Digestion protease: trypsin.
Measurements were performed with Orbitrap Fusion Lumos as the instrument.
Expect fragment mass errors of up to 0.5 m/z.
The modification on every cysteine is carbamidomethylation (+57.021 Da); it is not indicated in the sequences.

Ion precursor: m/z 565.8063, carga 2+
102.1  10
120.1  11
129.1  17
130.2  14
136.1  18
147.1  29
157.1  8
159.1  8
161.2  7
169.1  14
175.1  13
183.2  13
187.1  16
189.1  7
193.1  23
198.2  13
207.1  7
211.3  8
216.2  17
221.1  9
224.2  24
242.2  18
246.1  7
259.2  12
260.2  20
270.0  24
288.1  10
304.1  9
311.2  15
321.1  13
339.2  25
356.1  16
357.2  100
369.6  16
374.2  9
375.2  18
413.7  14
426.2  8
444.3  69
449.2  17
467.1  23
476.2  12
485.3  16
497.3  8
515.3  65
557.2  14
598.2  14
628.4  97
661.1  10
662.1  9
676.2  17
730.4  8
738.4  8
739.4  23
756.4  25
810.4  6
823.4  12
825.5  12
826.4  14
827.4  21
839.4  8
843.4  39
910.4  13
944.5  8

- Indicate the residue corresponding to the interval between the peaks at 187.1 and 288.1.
  Subtraction gives 101.0, which matches the residue mass of threonine (T) (101.0).

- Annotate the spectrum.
  y1 +K 147.1
y2 +L 260.2
y3 +P 357.2
y4 +S 444.3
y5 +A 515.3
y6 +L 628.4
y8 +SQ 843.4
y9 +T 944.5
b2 +EG 187.1
b3 +T 288.1
b4 +S 375.2
y1-H2O 129.1
y2-H2O 242.2
y3-H2O 339.2
y4-H2O 426.2
y5-H2O 497.3
y7-H2O 738.4
y7-NH3 739.4
y8-H2O 825.5
b2-H2O 169.1
b3-H2O 270.0
b5-H2O 485.3
b6-H2O 598.2
a1 102.1
a2 159.1
y7 or b8-H2O 756.4

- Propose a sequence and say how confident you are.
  {"EGTSQLASPLK": "99%"}

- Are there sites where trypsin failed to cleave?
  Missed cleavages: none.